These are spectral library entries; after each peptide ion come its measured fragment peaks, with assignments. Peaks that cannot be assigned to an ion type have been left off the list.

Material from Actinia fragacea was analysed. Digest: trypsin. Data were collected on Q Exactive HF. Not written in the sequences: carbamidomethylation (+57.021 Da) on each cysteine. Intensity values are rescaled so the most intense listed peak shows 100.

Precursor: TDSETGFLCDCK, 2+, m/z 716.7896
129.10 37 y1-H2O+
147.11 31 y1+
189.09 39 a2+
217.08 100 b2+
286.10 22 b3-H2O+
304.11 24 b3+
307.14 43 y2+
415.14 16 b4-H2O+
422.17 22 y3+
582.20 58 y4+
695.28 37 y5+
842.35 26 y6+
899.37 69 y7+
1000.42 69 y8+
1216.49 21 y10+
Conf.: high

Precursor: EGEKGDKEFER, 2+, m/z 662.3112
102.05 9 a1+
169.06 4 b2-H2O+
175.12 17 y1+
187.07 7 b2+
451.23 5 y3+
504.76 25 y8++
560.27 4 y9-H2O++
569.28 4 y9++
580.27 5 y4+
597.79 19 y10++
598.24 5 b6-H2O+
616.25 6 b6+
653.30 100 parent-H2O++
708.36 22 y5+
823.39 9 y6+
880.41 52 y7+
1008.50 10 y8+
1149.51 4 b10+
Conf.: high

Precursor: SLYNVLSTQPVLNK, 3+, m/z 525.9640
101.07 36 immonium Q
129.10 28 y1-H2O+
130.09 10 y1-NH3+
136.08 55 immonium Y
147.11 20 y1+
169.13 17 int(PV-CO)
173.13 98 a2+
189.09 10 int(ST)
197.13 23 int(PV)
201.12 63 b2+
261.15 31 y2+
278.11 39 int(YN)
285.68 24 y5++
310.21 9 int(PVL)
374.24 31 y3+
377.18 23 int(YNV)
473.31 10 y4+
478.23 16 b4+
560.27 15 b5-NH3+
570.36 100 y5+
577.29 24 b5+
681.39 14 y6-NH3+
886.49 14 y8+
Conf.: high

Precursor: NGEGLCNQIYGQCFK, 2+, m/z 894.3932
102.06 10 immonium E
129.10 24 y1-H2O+
130.09 10 y1-NH3+
133.04 14 immonium C(cam)
136.08 14 immonium Y
147.11 25 y1+
172.07 29 b2+
301.11 18 b3+
341.11 15 b4-NH3+
454.21 28 y3+
639.29 79 y5+
802.35 100 y6+
915.44 41 y7+
1043.50 16 y8+
1157.53 28 y9+
1317.57 40 y10+
1487.67 26 y12+
Conf.: high